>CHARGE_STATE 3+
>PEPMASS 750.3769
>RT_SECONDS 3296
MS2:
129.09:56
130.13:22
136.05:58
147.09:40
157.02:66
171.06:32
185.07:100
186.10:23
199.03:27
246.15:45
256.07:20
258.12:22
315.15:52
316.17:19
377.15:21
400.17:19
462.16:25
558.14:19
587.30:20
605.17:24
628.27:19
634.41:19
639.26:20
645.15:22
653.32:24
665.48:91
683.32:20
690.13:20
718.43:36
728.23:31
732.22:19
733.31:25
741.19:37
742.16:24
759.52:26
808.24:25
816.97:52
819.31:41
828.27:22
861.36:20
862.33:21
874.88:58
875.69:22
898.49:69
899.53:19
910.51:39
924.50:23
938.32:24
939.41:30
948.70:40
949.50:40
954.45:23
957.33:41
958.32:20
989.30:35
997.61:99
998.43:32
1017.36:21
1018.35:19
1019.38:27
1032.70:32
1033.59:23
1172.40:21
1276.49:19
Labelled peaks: 147.09 y1+ +K, 246.15 y2+ +V, 728.23 y6+, 1019.38 y8+ +YK, 1276.49 y11+ +GEA, 639.26 y11++, 759.52 y13++ +QL, 816.97 y14++ +D, 898.49 y15++ +Y, 948.70 y16++ +T, 997.61 y17++ +P, 665.48 y17+++, 185.07 b2+ +AL, 256.07 b3+ +A, 732.22 b7+, 129.09 y1-H2O+, 157.02 a2+, 136.05 Imm-Y
Rank 1: ALAPTYDQLGEAYKHTEDVK
Probability correct: 99%
Alternatives: none
Modifications: none | Theoretical neutral mass: 2248.1012 Da | Mass error: +3.4 ppm | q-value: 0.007 | From protein: protein disulfide-isomerase (A0A913Y074) | Location: 60-79 | Taxon: Exaiptasia diaphana | Neutral mass: 2248.109 Da

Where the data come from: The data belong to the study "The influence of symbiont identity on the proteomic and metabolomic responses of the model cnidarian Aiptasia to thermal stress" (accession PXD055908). Sample species: Exaiptasia diaphana. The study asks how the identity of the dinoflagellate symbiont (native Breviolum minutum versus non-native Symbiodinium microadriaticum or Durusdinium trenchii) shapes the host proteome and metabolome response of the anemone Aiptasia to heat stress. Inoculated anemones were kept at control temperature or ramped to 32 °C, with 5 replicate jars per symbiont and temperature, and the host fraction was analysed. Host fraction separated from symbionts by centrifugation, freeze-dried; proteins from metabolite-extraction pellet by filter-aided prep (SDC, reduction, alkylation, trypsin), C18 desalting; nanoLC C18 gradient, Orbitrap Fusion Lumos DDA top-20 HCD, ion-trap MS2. Experimental condition: material: host tissue fraction (symbionts removed). Cleavage enzyme: trypsin. How were the spectra acquired? On Orbitrap Fusion Lumos, using HCD. Fragments were measured at unit resolution, so match them within 0.5 m/z.